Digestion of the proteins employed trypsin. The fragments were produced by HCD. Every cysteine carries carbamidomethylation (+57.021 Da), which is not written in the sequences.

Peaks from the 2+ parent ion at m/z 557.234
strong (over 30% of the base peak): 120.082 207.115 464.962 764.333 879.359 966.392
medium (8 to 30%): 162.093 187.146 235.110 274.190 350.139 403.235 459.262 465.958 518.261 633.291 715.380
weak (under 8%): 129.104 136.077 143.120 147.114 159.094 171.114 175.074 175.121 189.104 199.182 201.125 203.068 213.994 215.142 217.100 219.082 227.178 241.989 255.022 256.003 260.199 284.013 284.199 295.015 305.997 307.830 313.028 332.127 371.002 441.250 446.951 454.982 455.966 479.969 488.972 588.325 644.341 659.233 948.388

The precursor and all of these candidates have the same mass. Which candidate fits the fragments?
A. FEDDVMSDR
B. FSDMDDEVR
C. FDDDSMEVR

Select B (FSDMDDEVR). b and y ion matches: 2 for A, 10 for B and 4 for C.

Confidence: confident
Identified fragments:
175.121,y1
274.190,y2
403.235,y3
518.261,y4
633.291,y5
764.333,y6
879.359,y7
966.392,y8
235.110,b2
350.139,b3
948.388,y8-H2O
217.100,b2-H2O
332.127,b3-H2O
207.115,a2
175.074,internal-SD-CO
203.068,internal-SD
120.082,imm(F)